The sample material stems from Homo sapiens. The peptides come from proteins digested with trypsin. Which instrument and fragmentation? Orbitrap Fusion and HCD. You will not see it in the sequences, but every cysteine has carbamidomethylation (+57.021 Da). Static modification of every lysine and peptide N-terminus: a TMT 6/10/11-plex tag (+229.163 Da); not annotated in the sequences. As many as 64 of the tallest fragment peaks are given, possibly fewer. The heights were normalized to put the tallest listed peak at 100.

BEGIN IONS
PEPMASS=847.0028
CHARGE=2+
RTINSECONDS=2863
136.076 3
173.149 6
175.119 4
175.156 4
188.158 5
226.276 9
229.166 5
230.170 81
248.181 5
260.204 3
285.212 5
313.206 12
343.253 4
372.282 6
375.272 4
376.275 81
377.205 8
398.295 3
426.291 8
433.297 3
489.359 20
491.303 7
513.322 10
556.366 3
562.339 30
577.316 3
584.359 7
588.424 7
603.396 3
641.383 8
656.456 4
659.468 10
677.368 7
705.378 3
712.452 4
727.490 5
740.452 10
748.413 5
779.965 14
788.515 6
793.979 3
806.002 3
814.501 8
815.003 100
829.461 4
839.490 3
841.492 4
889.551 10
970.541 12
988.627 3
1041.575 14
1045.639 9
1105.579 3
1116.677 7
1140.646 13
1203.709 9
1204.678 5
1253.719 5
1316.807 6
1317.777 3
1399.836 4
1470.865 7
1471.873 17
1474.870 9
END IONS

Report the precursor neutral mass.
1691.991 Da, from (m/z − 1.00728) × 2.

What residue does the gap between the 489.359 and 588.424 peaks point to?
Gap 99.065: valine (V), residue mass 99.068.

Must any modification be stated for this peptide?
Yes (oxidation on M1).

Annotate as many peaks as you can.
230.170: tag ion
376.275: y1+
377.205: b1+
426.291: b2-CH4SO+
489.359: y2+
513.322: b3-CH4SO+
577.316: b3+
584.359: b4-CH4SO+
588.424: y3+
641.383: b5-CH4SO+
659.468: y4+
705.378: b5+
740.452: b6-CH4SO+
788.515: y5+
815.003: precursor-CH4SO++
841.492: b7-CH4SO+
889.551: y6+
970.541: b8-CH4SO+
988.627: y7+
1041.575: b9-CH4SO+
1045.639: y8+
1105.579: b9+
1116.677: y9+
1140.646: b10-CH4SO+
1203.709: y10+
1253.719: b11-CH4SO+
1316.807: y11+

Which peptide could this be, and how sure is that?
M[Oxidation]LSAGVTEAVLK (0.99)

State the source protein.
Rap1 GTPase-GDP dissociation stimulator 1 (RAP1GDS1, P52306), residues 398 to 409.